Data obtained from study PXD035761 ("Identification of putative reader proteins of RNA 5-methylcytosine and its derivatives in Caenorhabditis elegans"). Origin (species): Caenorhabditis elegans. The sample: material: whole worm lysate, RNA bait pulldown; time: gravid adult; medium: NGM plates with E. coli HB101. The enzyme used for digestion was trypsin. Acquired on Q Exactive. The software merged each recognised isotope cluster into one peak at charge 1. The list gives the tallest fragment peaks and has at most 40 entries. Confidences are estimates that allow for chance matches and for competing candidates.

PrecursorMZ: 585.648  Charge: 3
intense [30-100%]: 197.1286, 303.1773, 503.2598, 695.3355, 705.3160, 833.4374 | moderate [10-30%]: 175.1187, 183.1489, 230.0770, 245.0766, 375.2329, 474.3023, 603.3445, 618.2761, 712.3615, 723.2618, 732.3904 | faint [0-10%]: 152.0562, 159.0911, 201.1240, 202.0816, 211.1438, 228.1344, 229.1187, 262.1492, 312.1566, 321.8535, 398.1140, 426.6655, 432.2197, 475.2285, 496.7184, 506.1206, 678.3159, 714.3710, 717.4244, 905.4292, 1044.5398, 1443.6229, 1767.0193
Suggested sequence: VGVDNLNPLTEEVISR
ID confidence: very high
PTMs: none | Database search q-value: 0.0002 | Protein: protein-synthesizing GTPase (eif-2gamma, Q95XR0) | Organism: Caenorhabditis elegans | Neutral mass: 1753.922 Da
Peak labels:
* 833.44 = y7
* 695.34 = b7-NH3
* 732.39 = y6
* 603.34 = y5
* 712.36 = b7
* 183.15 = internal-PL-CO
* 175.12 = y1
* 474.30 = y4
* 375.23 = y3
* 230.08 = internal-DN
* 262.15 = y2
* 211.14 = internal-PL
* 714.37 = y6-H2O
* 201.12 = internal-IS
* 228.13 = internal-NL
* 229.12 = internal-EV
* 202.08 = internal-DN-CO